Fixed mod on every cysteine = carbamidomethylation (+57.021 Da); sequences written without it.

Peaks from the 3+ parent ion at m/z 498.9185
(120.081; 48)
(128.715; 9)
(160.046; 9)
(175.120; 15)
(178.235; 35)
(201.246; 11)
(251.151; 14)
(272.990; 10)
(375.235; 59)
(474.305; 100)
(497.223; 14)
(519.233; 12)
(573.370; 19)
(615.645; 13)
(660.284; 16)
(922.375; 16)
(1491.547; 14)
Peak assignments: [(120.081, "F immonium"), (175.120, "y1"), (251.151, "b2"), (375.235, "y3"), (474.305, "y4"), (497.223, "b4"), (573.370, "y5"), (660.284, "b5"), (922.375, "b7")]
What it could be:
- LHMDYFDVVLSR [99%]
PTMs: none
Formula: C68H103N17O19S
Bonds covered: 7 of 11
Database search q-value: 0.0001
Measured neutral mass: 1493.734 Da
Order taken from the database: L1-H2, M3-D4, F6-D7, L10-S11

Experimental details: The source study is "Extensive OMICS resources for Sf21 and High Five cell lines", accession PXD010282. The study's record names Spodoptera frugiperda and Trichoplusia ni. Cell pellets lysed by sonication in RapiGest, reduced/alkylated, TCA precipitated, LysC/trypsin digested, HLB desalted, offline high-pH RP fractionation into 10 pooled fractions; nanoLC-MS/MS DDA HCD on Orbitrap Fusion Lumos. The enzyme used for digestion was trypsin. Where isotope peaks gave a fragment's charge, it was converted to its singly charged m/z.